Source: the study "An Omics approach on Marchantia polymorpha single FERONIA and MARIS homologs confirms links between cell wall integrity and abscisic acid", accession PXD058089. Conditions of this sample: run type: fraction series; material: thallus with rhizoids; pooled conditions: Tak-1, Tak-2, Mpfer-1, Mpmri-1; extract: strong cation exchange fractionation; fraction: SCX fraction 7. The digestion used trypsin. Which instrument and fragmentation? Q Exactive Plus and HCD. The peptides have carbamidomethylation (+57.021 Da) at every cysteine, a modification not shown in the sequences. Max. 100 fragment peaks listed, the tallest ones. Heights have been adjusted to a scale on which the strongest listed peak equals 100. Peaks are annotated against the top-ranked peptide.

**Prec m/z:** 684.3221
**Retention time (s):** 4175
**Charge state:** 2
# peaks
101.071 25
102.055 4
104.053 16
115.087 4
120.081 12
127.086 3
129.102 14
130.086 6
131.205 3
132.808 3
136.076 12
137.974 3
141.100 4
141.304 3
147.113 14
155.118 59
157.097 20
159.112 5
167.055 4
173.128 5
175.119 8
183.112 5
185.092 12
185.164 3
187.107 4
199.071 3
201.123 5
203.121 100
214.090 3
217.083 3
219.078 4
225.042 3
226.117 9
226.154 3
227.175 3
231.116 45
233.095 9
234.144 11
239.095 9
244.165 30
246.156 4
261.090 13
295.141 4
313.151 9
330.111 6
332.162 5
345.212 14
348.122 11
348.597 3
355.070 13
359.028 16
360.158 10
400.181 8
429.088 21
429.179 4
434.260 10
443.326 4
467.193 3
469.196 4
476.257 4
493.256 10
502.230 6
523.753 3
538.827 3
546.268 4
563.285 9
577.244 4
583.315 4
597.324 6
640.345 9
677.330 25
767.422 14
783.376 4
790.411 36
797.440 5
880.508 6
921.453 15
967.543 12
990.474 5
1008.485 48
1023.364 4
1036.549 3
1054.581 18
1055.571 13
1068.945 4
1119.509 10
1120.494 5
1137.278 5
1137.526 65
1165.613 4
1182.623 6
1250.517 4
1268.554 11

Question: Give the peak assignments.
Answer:
- y(1), 147.11
- y(2), 244.17
- y(3), 345.21
- y(4), 476.26
- y(5), 563.29
- y(6), 677.33
- y(7), 790.41
- y(8), 921.45
- y(9), 1008.49
- y(10), 1137.53
- b(2), 231.12
- b(3), 360.16
- y(1)-H2O, 129.10
- y(1)-NH3, 130.09
- y(2)-H2O, 226.15
- y(9)-H2O, 990.47
- y(10)-H2O, 1119.51
- y(10)-NH3, 1120.49
- b(4)-H2O, 429.18
- a(2), 203.12
- a(3), 332.16
- int. ES-H2O, 199.07
- int. ES, 217.08
- int. SM, 219.08
- int. MT, 233.10
- int. ME, 261.09
- int. MES-H2O, 330.11
- int. MES, 348.12
- Imm-E, 102.06
- Imm-M, 104.05

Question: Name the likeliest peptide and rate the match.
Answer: VMESMINSMTPK (99%)

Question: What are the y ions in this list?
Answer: y1, y2, y3, y4, y5, y6, y7, y8, y9 and y10.

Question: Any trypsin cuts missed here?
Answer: No missed sites.

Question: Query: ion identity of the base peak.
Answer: At m/z 203.121: a(2), corresponding to the first 2 residues (VM), charge 1+, minus CO.